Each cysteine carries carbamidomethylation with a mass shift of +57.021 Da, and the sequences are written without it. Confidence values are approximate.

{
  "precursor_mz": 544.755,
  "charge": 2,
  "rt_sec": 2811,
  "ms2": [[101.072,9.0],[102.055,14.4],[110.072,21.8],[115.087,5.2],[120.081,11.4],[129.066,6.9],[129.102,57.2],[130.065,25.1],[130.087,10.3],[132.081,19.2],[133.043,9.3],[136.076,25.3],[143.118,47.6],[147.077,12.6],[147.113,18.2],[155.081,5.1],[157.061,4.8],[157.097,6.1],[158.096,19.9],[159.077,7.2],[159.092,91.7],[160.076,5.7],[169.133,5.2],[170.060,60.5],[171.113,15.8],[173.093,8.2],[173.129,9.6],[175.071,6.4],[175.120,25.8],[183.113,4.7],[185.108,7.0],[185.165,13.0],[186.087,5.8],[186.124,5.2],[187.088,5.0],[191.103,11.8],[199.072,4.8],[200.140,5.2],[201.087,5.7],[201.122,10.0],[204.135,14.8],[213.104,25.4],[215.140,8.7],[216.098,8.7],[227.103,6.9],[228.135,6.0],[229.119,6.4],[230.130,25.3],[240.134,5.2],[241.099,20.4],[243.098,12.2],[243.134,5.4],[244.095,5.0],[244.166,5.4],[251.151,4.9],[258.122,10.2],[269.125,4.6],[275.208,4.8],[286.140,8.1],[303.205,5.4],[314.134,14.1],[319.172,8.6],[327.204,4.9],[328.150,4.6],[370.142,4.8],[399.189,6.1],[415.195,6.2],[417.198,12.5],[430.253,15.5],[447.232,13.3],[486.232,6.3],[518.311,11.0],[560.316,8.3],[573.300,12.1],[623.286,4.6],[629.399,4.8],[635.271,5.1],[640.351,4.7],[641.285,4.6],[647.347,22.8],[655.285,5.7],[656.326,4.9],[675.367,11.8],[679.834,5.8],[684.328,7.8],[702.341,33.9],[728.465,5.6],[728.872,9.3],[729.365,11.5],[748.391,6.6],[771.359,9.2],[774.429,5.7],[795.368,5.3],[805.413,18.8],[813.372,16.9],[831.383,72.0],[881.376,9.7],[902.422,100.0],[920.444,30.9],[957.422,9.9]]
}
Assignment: WAEERPETA
Match confidence: 0.99
Mods: none
Molecular formula: C47H69N13O17
Calculated mass: 1087.4934 Da
From protein: Glutathione S-transferase (DPMN_004073, A0A9D4MPN1)
Precursor neutral mass: 1087.495 Da
Order taken from the database: P6-E7, T8-A9
Explained peaks: 102.055 [imm E], 159.092 [imm W], 173.093 [y2-18], 191.103 [y2], 230.130 [a2], 258.122 [b2], 328.150 [int. PET], 399.189 [y4-18], 415.195 [int. EER], 417.198 [y4], 486.232 [int. AEER], 573.300 [y5], 655.285 [b5-17], 684.328 [y6-18], 702.341 [y6], 813.372 [y7-18], 831.383 [y7], 881.376 [b7-17], 902.422 [y8]

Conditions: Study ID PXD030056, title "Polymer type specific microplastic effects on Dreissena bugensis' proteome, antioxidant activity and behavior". Sample from Dreissena rostriformis bugensis. Proteolytic enzyme: trypsin. Acquisition was done on Q Exactive HF-X.